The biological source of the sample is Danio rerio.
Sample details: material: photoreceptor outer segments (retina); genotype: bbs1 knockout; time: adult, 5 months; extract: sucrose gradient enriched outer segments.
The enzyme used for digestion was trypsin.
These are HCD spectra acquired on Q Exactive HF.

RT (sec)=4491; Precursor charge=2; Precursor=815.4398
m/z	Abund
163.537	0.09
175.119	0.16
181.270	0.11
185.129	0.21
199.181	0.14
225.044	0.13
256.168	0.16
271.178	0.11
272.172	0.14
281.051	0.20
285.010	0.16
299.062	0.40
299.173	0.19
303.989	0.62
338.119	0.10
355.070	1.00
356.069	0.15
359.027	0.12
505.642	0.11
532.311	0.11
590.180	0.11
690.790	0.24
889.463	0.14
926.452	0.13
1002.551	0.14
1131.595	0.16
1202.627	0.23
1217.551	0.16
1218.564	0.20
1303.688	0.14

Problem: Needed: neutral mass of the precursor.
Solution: The m/z less the proton mass (1.00728), all multiplied by 2, is 1628.865 Da.

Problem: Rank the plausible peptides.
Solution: LAAATAELEEVGSQIK
Probability: 0.99

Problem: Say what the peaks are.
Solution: 532.311 -> y5 | 889.463 -> y8 | 1002.551 -> y9 | 1131.595 -> y10 | 1202.627 -> y11 | 1303.688 -> y12 | 185.129 -> b2 | 256.168 -> b3

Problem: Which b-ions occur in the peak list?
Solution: b2 and b3.

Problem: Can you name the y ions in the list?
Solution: y5, y8, y9, y10, y11 and y12.